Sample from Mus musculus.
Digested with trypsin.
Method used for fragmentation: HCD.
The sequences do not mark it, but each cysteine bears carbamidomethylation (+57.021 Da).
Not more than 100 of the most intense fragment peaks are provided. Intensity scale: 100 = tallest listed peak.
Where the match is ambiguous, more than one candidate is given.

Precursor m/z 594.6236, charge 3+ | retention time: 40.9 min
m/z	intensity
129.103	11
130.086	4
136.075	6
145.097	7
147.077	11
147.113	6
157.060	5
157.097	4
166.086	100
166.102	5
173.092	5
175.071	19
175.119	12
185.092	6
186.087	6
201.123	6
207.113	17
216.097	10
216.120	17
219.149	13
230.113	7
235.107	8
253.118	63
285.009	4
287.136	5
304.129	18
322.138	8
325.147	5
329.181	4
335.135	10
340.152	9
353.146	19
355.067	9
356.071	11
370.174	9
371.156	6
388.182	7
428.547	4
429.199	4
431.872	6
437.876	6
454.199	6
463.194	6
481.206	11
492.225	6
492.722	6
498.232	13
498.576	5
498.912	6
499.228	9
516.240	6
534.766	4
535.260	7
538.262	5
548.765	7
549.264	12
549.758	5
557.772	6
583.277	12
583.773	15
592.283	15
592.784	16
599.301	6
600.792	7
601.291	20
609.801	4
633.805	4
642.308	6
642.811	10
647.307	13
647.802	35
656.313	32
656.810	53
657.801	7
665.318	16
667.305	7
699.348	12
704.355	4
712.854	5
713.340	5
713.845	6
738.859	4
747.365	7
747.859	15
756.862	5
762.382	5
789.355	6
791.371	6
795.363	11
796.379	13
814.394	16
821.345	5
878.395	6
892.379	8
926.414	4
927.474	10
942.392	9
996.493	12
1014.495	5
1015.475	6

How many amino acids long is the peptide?
17 residues in total.

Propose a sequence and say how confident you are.
QGTTQPGHHGLSQISSF
P(correct): 0.99
Other contenders: none found

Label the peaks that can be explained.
{"y1": 166.086, "y2": 253.118, "y3": 340.152, "y12²⁺": 633.805, "b2": 186.087, "b3": 287.136, "b4": 388.182, "b5": 516.240, "b11²⁺": 557.772, "b12²⁺": 601.291, "b13²⁺": 665.318, "y2-H2O": 235.107, "y3-H2O": 322.138, "b4-H2O": 370.174, "b4-NH3": 371.156, "b5-H2O": 498.232, "b8-H2O": 789.355, "b9-H2O": 926.414, "b10-H2O²⁺": 492.225, "b10-NH3²⁺": 492.722, "b11-H2O²⁺": 548.765, "b11-NH3²⁺": 549.264, "b12-H2O²⁺": 592.283, "b12-NH3²⁺": 592.784, "b13-H2O²⁺": 656.313, "b13-NH3²⁺": 656.810, "b14-H2O²⁺": 712.854, "b14-NH3²⁺": 713.340, "b15-NH3²⁺": 756.862, "int(SS-CO)": 147.077, "int(SS-H2O)": 157.060, "int(SS)": 175.071, "int(LS)": 201.123, "int(SQ)": 216.097, "int(TQ)": 230.113, "int(LSQ)": 329.181, "int(PGHH)": 429.199, "int(PGHHGL)": 599.301, "b14-NH3²⁺ 13C": 713.845}
Probably co-isolated: FVM(ox)QEEFSR, charge 2, m/z 594.77; its peaks: y1 175.119, y4 538.262, y5 667.305, y6 795.363, y7 942.392